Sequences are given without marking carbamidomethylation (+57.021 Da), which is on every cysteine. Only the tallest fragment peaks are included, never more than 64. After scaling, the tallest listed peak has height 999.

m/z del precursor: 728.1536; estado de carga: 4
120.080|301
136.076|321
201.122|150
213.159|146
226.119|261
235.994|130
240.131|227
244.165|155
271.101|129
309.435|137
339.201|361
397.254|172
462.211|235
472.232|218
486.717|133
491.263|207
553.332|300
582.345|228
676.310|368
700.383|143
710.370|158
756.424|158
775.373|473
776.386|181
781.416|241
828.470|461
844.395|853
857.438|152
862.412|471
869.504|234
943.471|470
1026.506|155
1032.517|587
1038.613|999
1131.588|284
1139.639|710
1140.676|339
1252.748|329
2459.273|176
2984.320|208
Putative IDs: {"[-17.0265]-QNHVVDVSVAVSTPAGLITPIVFNAHIK": "90%"}
Modified residues: cyclisation to pyroglutamate on the N-terminus
Molecular formula: C133H213N35O38
Theoretical neutral mass: 2908.5811 Da
Mass error: +1.4 ppm
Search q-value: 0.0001
Protein match: Dihydrolipoyllysine-residue acetyltransferase component of pyruvate dehydrogenase complex, mitochondrial (Dlat, P08461)
Location: 490-517
Taxon: Rattus norvegicus
Precursor neutral mass: 2908.585 Da
Order not shown by the fragments: Q1-V4, V5-D6, V9-A10, S12-L17, P20-I21, V22-F23, N24-A25, H26-K28
Fragment matches: 120.080 is immonium F; 213.159 is int(IV); 226.119 is int(PAG); 339.201 is int(PAGL); 397.254 is y3; 462.211 is b4; 472.232 is b9-H2O(2+); 582.345 is y5; 676.310 is b6; 775.373 is b7; 828.470 is y7; 844.395 is b8-H2O; 862.412 is b8; 943.471 is b9-H2O; 1032.517 is b10; 1038.613 is y9; 1131.588 is b11; 1139.639 is y10; 1252.748 is y11

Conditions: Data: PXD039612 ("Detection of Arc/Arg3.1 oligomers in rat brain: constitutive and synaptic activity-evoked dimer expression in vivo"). This one is from Rattus norvegicus. enzyme=trypsin. Instrument = Orbitrap Exploris 480; fragmentation = HCD.